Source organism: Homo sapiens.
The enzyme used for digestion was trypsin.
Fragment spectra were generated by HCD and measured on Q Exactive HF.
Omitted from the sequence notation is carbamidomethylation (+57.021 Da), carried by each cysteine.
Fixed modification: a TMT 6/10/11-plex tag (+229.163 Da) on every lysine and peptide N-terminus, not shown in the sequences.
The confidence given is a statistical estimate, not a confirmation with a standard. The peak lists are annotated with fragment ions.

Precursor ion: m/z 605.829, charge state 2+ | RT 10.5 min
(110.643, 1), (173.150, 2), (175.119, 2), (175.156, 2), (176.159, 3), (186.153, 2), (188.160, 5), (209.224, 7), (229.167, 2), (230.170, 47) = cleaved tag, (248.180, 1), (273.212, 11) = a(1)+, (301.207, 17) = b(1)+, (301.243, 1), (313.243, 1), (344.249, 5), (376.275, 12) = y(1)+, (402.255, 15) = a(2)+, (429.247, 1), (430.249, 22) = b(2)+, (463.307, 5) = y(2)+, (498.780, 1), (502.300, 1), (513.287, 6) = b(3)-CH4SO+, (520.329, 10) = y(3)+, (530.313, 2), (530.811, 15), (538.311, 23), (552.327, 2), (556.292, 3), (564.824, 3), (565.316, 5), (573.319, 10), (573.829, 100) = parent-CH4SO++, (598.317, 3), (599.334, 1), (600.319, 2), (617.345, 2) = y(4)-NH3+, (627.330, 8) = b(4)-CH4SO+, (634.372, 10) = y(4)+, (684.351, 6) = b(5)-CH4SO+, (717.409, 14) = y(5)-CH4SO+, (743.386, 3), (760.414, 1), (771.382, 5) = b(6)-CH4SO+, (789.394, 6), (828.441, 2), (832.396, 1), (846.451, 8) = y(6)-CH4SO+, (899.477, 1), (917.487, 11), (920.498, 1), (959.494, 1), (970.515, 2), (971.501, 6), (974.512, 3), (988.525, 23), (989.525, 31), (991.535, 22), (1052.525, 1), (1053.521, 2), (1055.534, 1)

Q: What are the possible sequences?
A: AEM[+15.9949]NGSK (99%)

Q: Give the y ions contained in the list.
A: y1, y2, y3 and y4.

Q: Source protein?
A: Epithelial cell adhesion molecule (EPCAM, P16422), residues 71 to 77.

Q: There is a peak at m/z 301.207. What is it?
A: The ion at m/z 301.207 is b(1)+, corresponding to the first residue (A), charge 1+.